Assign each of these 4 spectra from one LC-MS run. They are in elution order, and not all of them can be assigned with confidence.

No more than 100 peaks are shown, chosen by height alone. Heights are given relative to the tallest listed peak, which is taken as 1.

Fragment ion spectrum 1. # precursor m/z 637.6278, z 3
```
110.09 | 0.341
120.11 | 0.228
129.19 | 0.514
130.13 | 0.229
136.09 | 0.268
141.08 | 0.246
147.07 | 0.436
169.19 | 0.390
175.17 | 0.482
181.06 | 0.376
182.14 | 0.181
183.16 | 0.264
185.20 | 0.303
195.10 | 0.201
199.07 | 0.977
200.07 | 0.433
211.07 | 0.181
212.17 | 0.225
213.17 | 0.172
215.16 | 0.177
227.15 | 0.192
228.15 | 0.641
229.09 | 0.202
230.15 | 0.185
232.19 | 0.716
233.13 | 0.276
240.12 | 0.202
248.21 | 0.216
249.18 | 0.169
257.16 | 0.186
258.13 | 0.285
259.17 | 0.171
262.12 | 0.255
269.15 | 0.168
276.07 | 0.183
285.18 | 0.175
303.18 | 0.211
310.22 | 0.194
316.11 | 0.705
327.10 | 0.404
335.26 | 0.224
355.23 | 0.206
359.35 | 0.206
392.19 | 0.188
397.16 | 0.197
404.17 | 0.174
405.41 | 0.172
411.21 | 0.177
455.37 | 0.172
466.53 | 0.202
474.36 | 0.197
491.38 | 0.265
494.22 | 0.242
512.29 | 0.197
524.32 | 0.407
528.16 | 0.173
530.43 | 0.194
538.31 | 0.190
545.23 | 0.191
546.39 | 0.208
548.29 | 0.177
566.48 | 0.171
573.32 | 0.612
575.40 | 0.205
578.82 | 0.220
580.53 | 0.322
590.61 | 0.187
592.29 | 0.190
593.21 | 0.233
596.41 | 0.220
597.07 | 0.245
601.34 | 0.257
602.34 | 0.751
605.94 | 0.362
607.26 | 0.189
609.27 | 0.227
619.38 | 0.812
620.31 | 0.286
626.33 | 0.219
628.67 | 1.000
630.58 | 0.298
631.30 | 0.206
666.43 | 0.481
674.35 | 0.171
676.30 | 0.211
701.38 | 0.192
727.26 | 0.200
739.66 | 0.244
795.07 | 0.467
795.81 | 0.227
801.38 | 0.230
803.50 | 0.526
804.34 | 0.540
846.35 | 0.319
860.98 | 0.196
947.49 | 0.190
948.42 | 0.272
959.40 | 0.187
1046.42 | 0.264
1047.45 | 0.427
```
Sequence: AFVMQVNADAHEEYQR at M+3 [tentative]; else AFVMQVN[Deamidated]ADAHEEYQR at M+2 [doubtful]
Either deamidation, or the instrument picked a heavier isotope.
Labelled peaks, taking the likeliest candidate:
110.09 → Imm-H
120.11 → Imm-F
136.09 → Imm-Y
175.17 → y1
285.18 → y2-18
303.18 → y2
524.32 → y8^2+ or b10^2+
666.43 → y11^2+
676.30 → b6
795.81 → y13^2+
803.50 → b14^2+
1047.45 → y8 or b10

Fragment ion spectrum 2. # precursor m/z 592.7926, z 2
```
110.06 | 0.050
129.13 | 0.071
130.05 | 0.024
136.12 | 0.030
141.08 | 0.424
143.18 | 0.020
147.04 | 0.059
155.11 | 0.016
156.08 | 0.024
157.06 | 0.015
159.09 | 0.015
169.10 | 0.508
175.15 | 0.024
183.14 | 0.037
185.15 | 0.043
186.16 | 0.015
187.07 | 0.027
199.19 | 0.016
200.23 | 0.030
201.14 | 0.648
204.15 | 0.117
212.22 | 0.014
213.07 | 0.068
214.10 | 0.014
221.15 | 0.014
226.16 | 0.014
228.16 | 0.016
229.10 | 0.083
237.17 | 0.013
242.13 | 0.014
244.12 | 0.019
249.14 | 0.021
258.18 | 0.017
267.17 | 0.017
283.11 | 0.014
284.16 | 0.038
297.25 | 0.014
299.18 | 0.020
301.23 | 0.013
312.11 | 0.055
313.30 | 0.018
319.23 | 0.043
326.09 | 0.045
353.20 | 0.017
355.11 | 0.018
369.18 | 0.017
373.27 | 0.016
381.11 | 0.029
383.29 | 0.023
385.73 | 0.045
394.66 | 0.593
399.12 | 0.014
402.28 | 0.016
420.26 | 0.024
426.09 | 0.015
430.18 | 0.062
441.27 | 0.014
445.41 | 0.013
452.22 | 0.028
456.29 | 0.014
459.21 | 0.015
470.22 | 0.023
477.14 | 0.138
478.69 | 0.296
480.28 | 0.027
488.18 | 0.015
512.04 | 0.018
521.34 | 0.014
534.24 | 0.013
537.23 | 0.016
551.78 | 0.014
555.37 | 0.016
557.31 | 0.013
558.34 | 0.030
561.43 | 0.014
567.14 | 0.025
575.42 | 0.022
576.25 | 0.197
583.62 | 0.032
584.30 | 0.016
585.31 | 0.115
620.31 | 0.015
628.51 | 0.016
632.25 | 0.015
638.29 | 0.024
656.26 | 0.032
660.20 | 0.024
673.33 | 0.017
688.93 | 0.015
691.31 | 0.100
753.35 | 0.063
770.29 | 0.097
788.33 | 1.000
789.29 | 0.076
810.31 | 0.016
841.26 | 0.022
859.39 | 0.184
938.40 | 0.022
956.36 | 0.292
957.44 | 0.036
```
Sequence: DIPAPDVGTN[Deamidated]GK [confident]
Modified residues: deamidation on N10 | Precursor mass error: -1.2 ppm
Labelled peaks:
129.13 → y1-18
147.04 → y1
187.07 → y2-17
201.14 → a2
204.15 → y2
229.10 → b2
319.23 → y3
326.09 → b3
394.66 → y8^2+
420.26 → y4
430.18 → y9^2+
477.14 → y5
478.69 → y10^2+
558.34 → y6-18
576.25 → y6
691.31 → y7
770.29 → y8-18
788.33 → y8
789.29 → y8 M+1
859.39 → y9
938.40 → y10-18
956.36 → y10
957.44 → y10 M+1

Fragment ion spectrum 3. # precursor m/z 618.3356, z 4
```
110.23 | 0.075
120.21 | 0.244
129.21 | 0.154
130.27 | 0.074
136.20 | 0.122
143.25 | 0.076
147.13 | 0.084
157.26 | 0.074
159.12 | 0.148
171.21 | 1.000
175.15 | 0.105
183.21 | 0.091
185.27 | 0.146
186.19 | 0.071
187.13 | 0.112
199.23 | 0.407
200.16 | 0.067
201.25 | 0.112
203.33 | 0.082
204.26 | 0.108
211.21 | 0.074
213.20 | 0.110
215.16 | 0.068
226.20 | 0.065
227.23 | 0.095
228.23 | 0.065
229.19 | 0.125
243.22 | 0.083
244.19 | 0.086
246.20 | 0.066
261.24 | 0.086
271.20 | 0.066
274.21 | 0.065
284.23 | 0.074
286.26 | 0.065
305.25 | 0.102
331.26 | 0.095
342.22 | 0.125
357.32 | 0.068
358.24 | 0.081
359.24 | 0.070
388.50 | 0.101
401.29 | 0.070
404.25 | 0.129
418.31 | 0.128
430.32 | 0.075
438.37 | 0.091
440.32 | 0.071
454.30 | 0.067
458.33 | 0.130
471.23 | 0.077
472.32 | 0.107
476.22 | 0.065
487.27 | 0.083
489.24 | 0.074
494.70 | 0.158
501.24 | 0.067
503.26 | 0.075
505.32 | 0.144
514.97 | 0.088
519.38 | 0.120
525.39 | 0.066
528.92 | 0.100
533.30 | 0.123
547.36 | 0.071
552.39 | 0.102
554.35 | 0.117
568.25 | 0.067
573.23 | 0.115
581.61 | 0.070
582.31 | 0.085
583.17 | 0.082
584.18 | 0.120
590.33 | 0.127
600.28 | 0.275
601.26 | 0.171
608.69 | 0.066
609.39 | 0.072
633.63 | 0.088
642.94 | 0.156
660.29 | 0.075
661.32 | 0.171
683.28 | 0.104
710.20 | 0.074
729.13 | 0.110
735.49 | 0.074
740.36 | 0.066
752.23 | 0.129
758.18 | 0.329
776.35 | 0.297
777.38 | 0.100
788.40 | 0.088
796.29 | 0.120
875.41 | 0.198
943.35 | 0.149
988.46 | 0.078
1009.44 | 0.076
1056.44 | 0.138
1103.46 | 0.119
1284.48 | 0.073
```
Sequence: VVSGGTENHLFLLDLVDKN[Deamidated]LTGK [confident]
Modified residues: deamidation on N19 | Precursor mass error: +0.7 ppm
Labelled peaks:
147.13 → y1
171.21 → a2
187.13 → y2-17
199.23 → b2
286.26 → b3
305.25 → y3
331.26 → y6^2+
401.29 → y4-17
418.31 → y4
501.24 → b6
533.30 → y5
552.39 → y10^2+
661.32 → y6
758.18 → y21^3+
776.35 → y7
777.38 → y7 M+1
875.41 → y8
988.46 → y9
1103.46 → y10

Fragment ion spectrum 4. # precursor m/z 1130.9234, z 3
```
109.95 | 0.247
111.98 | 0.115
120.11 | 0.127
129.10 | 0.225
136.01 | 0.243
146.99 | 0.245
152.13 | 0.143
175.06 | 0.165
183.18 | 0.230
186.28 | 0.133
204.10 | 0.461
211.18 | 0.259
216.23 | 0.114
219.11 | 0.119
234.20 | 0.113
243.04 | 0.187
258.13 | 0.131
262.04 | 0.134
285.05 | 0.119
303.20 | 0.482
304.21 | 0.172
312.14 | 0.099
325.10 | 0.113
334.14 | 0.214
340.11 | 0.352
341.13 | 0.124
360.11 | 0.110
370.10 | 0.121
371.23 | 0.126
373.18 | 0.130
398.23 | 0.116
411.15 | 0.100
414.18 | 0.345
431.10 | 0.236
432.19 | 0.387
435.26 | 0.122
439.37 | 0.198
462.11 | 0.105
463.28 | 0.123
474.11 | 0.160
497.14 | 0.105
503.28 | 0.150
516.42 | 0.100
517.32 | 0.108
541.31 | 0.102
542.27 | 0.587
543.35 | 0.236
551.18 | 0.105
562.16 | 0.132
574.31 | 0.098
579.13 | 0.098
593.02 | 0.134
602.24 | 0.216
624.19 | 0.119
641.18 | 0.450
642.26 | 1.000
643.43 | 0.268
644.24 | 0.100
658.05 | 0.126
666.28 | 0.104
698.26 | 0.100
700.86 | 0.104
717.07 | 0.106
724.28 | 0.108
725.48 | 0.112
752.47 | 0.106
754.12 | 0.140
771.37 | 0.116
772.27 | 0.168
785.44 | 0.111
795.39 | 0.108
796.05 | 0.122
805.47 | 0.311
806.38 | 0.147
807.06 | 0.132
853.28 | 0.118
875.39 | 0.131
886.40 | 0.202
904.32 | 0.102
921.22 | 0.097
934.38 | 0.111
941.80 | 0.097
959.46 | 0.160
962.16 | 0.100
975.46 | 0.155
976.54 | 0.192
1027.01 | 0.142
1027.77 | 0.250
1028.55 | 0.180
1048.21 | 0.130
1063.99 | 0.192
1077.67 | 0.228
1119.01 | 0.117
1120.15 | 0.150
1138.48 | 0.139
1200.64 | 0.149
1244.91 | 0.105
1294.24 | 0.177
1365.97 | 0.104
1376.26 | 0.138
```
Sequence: QSSQQVIHD[Dehydrated]LLDTLLQHNVTYGIYPIEVGK [leaning]; else QSSQQVIHDLLD[Dehydrated]TLLQHNVTYGIYPIEVGK [doubtful]; else QSSQQVIHDLLDT[Dehydrated]LLQHNVTYGIYPIEVGK [doubtful]
Same sequence; the site is what is uncertain.
Protein's organism: Salmonella phage
Labelled peaks, taking the likeliest candidate:
109.95 → Imm-H
129.10 → y1-18
136.01 → Imm-Y
146.99 → y1
204.10 → y2
285.05 → b3-18 or y3-18
303.20 → y3
414.18 → b4-17 or y4-18
431.10 → b4
432.19 → y4
503.28 → b9^2+
542.27 → b5-17
543.35 → b5-17 M+1
641.18 → b6-17 or b17-18^3+
642.26 → y6
643.43 → y6 M+1
724.28 → b13^2+
771.37 → b7
805.47 → y7
806.38 → y7 M+1
975.46 → y9
1027.01 → b18^2+
1138.48 → y10

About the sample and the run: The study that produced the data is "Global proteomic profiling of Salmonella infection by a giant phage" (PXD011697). The origin of the sample is Salmonella phage SPN3US. Recorded for this sample: material: cells; medium: M9CA medium with glucose. The digest was prepared with trypsin. Acquisition instrument: Orbitrap Fusion Lumos. Fragments were measured at unit resolution, so match them within 0.5 m/z.